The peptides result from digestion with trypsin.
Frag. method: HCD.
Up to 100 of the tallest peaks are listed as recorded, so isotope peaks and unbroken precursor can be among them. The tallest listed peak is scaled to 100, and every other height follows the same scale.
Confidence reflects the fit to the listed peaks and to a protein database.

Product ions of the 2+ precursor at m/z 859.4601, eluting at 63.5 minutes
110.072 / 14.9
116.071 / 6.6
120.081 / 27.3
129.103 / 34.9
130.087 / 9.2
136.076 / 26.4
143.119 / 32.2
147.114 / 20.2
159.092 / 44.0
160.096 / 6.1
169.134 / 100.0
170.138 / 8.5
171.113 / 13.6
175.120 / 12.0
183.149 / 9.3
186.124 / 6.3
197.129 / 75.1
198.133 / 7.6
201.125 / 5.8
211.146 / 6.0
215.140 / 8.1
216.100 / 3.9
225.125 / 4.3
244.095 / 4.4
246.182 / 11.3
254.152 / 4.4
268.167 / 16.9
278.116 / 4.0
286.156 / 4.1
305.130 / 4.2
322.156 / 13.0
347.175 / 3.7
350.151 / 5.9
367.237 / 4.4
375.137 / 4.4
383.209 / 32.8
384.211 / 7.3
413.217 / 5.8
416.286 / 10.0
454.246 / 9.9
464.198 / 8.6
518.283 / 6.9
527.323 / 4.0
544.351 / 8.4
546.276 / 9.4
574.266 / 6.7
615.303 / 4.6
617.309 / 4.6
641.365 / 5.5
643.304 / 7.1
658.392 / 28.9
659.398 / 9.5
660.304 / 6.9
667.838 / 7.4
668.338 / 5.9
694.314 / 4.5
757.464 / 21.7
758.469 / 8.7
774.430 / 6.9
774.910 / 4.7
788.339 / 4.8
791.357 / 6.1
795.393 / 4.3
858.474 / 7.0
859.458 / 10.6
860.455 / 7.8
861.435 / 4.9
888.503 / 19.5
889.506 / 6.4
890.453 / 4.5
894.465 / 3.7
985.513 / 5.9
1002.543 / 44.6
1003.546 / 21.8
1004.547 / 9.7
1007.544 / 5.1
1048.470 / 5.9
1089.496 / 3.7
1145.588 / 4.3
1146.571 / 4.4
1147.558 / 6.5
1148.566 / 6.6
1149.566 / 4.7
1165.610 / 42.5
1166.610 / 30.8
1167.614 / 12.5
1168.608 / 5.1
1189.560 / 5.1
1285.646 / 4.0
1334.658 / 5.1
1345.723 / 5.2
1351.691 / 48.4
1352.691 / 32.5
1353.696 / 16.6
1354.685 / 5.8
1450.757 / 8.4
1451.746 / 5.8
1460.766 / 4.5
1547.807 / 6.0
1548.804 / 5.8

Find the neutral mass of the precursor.
By the relation M = (m/z − 1.00728) × 2, M is 1716.906 Da.

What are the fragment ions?
129.103 y1-H2O, 130.087 y1-NH3, 136.076 Y immonium, 143.119 a2, 147.114 y1, 159.092 W immonium, 160.096 W immonium isotope, 169.134 VP-CO internal, 170.138 VP-CO internal isotope, 171.113 b2, 197.129 VP internal, 198.133 VP internal isotope, 246.182 y2, 268.167 b3, 278.116 YN internal, 286.156 VW internal, 322.156 WY-CO internal, 350.151 WY internal, 367.237 b4, 383.209 PVW internal, 384.211 PVW internal isotope, 413.217 NQGL internal, 416.286 y4, 464.198 WYN internal, 527.323 y5-NH3, 544.351 y5, 546.276 PVWY internal, 641.365 y6-NH3, 658.392 y6, 659.398 y6 isotope, 667.838 y11-NH3 2+, 668.338 y11-NH3 2+ isotope, 757.464 y7, 758.469 y7 isotope, 791.357 PVWYNM internal, 859.458 precursor 2+, 888.503 y8, 889.506 y8 isotope, 985.513 y9-NH3, 1002.543 y9, 1003.546 y9 isotope, 1004.547 y9 2nd isotope, 1165.610 y10, 1166.610 y10 isotope, 1167.614 y10 2nd isotope, 1168.608 y10 3rd isotope, 1334.658 y11-NH3, 1351.691 y11, 1352.691 y11 isotope, 1353.696 y11 2nd isotope, 1450.757 y12, 1547.807 y13, 1548.804 y13 isotope

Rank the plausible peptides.
AVPVWYNMVNQGLVK
Est. probability: 99%

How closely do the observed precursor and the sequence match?
The calculated m/z comes out at 859.4584, for an error of +2.0 ppm.

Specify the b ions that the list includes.
b2, b3 and b4.